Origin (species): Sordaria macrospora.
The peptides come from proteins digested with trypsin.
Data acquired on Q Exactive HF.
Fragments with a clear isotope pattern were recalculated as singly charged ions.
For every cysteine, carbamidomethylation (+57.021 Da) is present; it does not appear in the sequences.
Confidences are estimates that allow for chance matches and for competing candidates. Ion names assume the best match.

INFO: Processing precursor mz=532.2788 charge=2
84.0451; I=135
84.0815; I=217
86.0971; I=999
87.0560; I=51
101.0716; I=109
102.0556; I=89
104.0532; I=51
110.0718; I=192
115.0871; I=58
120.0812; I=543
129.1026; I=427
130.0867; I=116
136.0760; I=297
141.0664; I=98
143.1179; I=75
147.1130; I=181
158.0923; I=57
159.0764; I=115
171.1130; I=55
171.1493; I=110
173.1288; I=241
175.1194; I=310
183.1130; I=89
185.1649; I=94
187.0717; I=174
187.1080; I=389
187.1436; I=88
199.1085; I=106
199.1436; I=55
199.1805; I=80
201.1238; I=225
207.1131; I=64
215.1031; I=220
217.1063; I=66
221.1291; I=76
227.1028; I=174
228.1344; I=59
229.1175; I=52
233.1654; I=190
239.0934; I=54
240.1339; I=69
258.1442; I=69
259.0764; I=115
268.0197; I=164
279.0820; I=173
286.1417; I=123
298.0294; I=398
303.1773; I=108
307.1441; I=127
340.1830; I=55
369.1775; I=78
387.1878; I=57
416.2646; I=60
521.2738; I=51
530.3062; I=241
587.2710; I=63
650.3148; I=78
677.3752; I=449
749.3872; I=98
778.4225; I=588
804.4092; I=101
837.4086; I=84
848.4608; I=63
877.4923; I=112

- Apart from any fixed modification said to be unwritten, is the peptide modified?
  No.

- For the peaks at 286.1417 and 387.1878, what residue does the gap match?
  Peak-to-peak difference 101.0461; matches threonine (T), residue mass 101.0477.

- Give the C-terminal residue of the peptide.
  Arginine [R].

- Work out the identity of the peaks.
  y1+ = 175.1194, y2+ = 303.1773, y3+ = 416.2646, y4+ = 530.3062, y5+ = 677.3752, y6+ = 778.4225, y7+ = 877.4923, b2+ = 187.0717, b3+ = 286.1417, b4+ = 387.1878, y1-NH3+ = 158.0923, b4-H2O+ = 369.1775, a2+ = 159.0764, a3+ = 258.1442, imm(Q-NH3) = 84.0451, imm(L/I) = 86.0971, imm(N) = 87.0560, imm(Q) = 101.0716, imm(F) = 120.0812

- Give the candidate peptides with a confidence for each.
  ADVTFNLQR, probability 99%